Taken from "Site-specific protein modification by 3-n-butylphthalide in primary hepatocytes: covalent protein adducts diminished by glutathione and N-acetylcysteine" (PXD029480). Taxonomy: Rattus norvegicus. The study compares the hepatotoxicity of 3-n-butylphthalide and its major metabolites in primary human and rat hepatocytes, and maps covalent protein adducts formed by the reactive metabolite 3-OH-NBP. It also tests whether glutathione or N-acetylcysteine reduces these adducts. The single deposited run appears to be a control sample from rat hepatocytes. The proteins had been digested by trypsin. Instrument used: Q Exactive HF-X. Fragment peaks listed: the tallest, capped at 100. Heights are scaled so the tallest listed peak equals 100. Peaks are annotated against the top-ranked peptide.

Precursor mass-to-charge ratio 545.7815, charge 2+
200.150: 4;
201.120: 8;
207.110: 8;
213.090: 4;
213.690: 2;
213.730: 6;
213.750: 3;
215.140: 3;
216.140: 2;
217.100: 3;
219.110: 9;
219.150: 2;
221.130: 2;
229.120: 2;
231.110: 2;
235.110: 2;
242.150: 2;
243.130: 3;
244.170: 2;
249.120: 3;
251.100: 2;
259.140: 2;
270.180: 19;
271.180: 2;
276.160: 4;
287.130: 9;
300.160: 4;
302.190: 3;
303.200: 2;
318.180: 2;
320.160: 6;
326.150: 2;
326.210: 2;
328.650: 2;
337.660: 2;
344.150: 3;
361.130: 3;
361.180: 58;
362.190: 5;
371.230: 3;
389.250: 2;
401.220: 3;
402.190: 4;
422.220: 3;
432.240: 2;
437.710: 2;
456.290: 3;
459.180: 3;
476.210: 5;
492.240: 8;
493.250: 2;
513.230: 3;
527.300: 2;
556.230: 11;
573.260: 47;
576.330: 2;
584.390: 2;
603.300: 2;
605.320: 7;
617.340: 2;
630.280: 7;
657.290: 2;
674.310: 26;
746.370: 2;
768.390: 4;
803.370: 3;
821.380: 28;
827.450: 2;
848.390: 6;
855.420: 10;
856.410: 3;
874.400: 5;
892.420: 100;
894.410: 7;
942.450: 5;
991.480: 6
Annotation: y3 = 361.180 | y4 = 476.210 | y5 = 573.260 | y5++ = 287.130 | y6 = 674.310 | y6++ = 337.660 | y7 = 821.380 | y8 = 892.420 | y9 = 991.480 | b3 = 270.180 | y3-NH3 = 344.150 | y4-NH3 = 459.180 | y5-NH3 = 556.230 | y6-NH3 = 657.290 | y6-H2O++ = 328.650 | y7-H2O = 803.370 | y7-H2O++ = 402.190 | y8-H2O = 874.400 | y8-H2O++ = 437.710 | internal AF = 219.110 | internal VAF = 318.180 | internal AFT = 320.160
Candidate: VVAFTPDGER (99%)
Modified residues: none
Formula: C48H75N13O16
Error: +2.7 ppm
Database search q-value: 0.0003
From protein: Stress-70 protein, mitochondrial (Hspa9, P48721)
Precursor neutral mass: 1089.548 Da
Termini: one end was not made by the enzyme
Order not fixed by the main ion series: G8-R10